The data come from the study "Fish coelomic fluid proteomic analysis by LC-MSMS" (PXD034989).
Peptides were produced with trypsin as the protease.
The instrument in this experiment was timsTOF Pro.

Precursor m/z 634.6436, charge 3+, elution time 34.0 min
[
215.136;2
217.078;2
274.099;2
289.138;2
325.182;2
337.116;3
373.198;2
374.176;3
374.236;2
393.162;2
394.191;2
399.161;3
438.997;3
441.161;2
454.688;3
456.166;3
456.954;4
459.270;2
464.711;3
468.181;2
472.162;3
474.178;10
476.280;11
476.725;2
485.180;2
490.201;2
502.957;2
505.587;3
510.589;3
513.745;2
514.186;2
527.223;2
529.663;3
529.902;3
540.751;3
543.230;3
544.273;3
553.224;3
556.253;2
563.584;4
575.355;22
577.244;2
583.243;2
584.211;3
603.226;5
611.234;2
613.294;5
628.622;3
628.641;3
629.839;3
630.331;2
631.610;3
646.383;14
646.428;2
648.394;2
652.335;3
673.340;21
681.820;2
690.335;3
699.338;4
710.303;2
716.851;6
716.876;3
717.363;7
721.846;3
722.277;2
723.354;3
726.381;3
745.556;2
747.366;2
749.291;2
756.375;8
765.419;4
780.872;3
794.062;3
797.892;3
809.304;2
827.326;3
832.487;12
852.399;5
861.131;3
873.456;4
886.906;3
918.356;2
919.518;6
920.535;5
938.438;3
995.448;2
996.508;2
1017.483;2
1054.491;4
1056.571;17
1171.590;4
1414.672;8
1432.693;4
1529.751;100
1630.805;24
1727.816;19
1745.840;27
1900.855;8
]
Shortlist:
- GVDTPSSSDHSSVAVTLSR, 99%
Modified residues: none
Calculated mass: 1900.9126 Da
Observed mass: 1900.909 Da
Ions assigned: internal TL 215.14; y4 476.28; y16(3+) 544.27; y5 575.36; precursor-18(3+) 628.64; y6 646.38; y13(2+) 673.34; y14(2+) 716.85; y15-18(2+) 756.38; y8 832.49; y9 919.52; y10 1056.57; y11 1171.59; y14-18 1414.67; y14 1432.69; y15 1529.75; y16 1630.81; b18 1727.82; y17 1745.84